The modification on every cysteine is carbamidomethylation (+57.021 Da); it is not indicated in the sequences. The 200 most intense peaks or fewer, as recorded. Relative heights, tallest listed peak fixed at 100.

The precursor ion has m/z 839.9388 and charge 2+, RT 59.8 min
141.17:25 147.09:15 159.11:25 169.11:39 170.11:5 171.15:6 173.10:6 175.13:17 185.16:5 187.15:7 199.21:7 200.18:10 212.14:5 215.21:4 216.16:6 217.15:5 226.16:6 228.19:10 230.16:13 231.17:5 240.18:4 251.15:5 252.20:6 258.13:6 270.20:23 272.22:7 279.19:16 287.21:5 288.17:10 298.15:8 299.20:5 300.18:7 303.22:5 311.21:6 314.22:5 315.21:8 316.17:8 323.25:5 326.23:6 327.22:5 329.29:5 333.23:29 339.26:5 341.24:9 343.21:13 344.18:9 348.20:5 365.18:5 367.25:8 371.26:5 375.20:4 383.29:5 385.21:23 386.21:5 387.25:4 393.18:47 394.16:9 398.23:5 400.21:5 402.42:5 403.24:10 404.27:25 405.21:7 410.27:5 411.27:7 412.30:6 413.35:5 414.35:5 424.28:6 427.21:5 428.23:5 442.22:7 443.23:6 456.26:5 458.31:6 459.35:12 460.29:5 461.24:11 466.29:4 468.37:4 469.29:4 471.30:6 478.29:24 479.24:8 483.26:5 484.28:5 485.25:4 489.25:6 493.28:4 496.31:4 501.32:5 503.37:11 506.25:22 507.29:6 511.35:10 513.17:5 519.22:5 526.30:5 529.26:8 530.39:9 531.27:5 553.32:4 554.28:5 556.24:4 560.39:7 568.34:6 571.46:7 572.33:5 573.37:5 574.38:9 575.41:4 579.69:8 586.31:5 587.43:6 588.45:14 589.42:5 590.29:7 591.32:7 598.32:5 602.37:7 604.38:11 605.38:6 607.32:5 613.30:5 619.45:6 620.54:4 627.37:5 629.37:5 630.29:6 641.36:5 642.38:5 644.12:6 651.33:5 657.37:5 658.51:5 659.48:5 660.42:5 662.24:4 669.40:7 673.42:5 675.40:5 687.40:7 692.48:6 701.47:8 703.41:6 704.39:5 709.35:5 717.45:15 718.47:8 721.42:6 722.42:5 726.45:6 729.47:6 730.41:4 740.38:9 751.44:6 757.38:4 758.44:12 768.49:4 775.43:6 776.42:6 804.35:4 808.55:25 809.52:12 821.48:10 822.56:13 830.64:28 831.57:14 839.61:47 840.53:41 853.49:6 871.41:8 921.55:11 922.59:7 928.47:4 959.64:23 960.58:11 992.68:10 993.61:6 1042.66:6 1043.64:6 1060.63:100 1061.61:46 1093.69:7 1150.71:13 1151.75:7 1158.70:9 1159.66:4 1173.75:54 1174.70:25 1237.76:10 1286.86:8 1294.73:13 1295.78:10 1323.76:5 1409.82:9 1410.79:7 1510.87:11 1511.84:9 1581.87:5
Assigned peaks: y1 +R 175.13; y2 +K 303.22; y3 +V 402.42; y4 +G 459.35; y5 +E 588.45; y6 +E 717.45; y7 +L 830.64; y8 +E 959.64; y9 +T 1060.63; y10 +I 1173.75; y11 +L 1286.86; y13++ +DN 758.44; b2 +YD 279.19; b3 +N 393.18; b4 +L 506.25; b5 +I 619.45; y9-H2O 1042.66; b3-H2O 375.20; b4-NH3 489.25; b5-NH3 602.37; b6-NH3 703.41; a2 251.15; a3 365.18; a4 478.29; a6 692.48; a7 821.48; b3 isotope 394.16; y4 isotope 460.29; b4 isotope 507.29; y5 isotope 589.42; y6 isotope 718.47; y7 isotope 831.57; y8 isotope 960.58; y9 isotope 1061.61; y10 isotope 1174.70
Likeliest peptide: YDNLITELEEGVKR 0.99
PTMs: none; Chemical formula: C73H119N19O26; Explained intensity: 31%; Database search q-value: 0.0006; Source protein: Dynamin-type G domain-containing protein (Tb07.22O10.400, Q57XN3); Location: 411-424; Protein's organism: Trypanosoma brucei; Precursor neutral mass: 1677.863 Da; Residues whose order the peaks leave open: none

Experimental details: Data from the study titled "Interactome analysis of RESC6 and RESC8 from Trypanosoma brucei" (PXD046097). This sample is of Trypanosoma brucei origin. Sample conditions: strain: procyclic form 29-13; material: mitochondrial extract; extract: streptavidin pulldown of biotinylated proteins; genotype: RESC8-TurboID, RESC14 RNAi. The protease here was trypsin. MS instrument: Orbitrap Fusion Lumos | fragmentation: HCD. MS2 resolution: low (0.5 m/z tolerance).